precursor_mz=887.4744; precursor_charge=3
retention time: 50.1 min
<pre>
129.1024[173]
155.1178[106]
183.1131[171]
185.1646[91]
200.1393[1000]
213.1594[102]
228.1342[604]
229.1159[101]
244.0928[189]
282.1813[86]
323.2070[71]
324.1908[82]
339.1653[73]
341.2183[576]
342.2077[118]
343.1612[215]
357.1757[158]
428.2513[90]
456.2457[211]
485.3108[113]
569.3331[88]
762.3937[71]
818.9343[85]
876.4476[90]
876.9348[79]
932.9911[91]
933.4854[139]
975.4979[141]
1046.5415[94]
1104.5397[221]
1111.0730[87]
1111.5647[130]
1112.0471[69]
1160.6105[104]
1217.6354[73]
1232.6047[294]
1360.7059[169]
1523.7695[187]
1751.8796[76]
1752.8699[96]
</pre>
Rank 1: NLLVENIIDIYKQEC[Carbamidomethyl]SSRPLQK, probability 99%
Formula: C116H194N32O37S; Calculated monoisotopic mass: 2659.4003 Da; Mass error: +0.4 ppm; Share of listed intensity explained: 85%; Bond coverage: 13 of 21; Measured neutral mass: 2659.401 Da; Residues whose order the peaks leave open: N1-L2, N6-I7, C15-R18, P19-K22
Ions assigned: 485.3108: y4; 975.4979: y8; 1104.5397: y9; 1232.6047: y10; 1360.7059: y11; 1523.7695: y12; 762.3937: y12^2; 818.9343: y13^2; 1751.8796: y14; 876.4476: y14^2; 932.9911: y15^2; 1046.5415: y17^2; 1111.0730: y18^2; 1160.6105: y19^2; 228.1342: b2; 341.2183: b3; 569.3331: b5; 129.1024: y1-18; 323.2070: b3-18; 324.1908: b3-17; 200.1393: a2; 185.1646: int(LV-28); 213.1594: int(LV); 244.0928: int(EN); 339.1653: int(ENI-18); 343.1612: int(VEN); 357.1757: int(ENI); 456.2457: int(LVEN); 933.4854: y15^2 isotope; 1752.8699: y14 isotope

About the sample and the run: Fragmentation was carried out by HCD. The sample consists of synthetic peptides.